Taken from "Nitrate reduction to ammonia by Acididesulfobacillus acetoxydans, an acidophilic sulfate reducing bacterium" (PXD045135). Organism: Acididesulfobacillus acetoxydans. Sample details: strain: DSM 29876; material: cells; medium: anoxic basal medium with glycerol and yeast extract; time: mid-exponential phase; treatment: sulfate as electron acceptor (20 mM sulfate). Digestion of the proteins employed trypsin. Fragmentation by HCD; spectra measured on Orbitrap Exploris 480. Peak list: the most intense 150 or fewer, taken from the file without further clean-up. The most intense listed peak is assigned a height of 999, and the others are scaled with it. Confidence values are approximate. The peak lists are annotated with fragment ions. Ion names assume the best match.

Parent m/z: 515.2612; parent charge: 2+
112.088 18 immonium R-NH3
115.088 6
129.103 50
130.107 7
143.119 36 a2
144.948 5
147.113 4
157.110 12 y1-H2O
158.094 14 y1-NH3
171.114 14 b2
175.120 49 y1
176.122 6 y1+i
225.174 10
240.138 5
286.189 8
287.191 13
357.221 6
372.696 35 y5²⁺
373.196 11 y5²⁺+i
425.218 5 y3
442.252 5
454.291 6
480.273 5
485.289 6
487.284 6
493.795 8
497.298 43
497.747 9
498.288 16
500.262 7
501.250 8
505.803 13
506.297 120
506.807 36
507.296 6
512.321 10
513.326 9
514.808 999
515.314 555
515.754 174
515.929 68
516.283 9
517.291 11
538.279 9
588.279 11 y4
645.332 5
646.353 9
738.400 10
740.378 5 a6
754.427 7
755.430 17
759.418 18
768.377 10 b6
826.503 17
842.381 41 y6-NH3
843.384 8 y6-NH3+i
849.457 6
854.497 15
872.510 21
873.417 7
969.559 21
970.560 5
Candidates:
1) AVDRYYSR, 99%
PTMs: none; Molecular formula: C45H68N14O14; Monoisotopic mass: 1028.5039 Da; Source protein: Type II secretion system protein E (DEACI_1506, A0A8S0VX44); Residues: 139-146; Protein's organism: Acididesulfobacillus acetoxydans; Observed mass: 1028.508 Da